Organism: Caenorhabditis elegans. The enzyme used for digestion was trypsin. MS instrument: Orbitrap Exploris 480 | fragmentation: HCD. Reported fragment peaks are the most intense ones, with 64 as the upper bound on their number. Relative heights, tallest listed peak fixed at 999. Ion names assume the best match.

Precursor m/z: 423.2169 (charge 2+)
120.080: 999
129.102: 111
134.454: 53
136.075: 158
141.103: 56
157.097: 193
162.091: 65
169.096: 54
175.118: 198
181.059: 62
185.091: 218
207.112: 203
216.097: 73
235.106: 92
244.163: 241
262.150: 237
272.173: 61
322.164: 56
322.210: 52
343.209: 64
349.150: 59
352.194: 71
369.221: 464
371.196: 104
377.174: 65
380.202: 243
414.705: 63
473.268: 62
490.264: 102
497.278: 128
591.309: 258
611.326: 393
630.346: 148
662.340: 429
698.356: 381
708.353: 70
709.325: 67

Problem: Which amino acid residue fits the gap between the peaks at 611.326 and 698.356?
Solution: The spacing comes out at 87.030. That corresponds to serine (S), residue mass 87.032.

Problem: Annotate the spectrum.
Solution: 120.080 is F immonium | 175.118 is y1 | 207.112 is a2 | 235.106 is b2 | 272.173 is y2 | 349.150 is b3 | 352.194 is y3-NH3 | 369.221 is y3 | 414.705 is precursor-NH3^2 | 497.278 is y4 | 611.326 is y5 | 698.356 is y6

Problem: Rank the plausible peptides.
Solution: FSNQPPR
Confidence: 99%

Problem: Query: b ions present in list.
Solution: b2 and b3.

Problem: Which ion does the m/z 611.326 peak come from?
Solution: m/z 611.326 is identified as y5, representing the last 5 residues (NQPPR), charge 1+.

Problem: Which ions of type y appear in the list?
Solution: y1, y2, y3, y4, y5 and y6.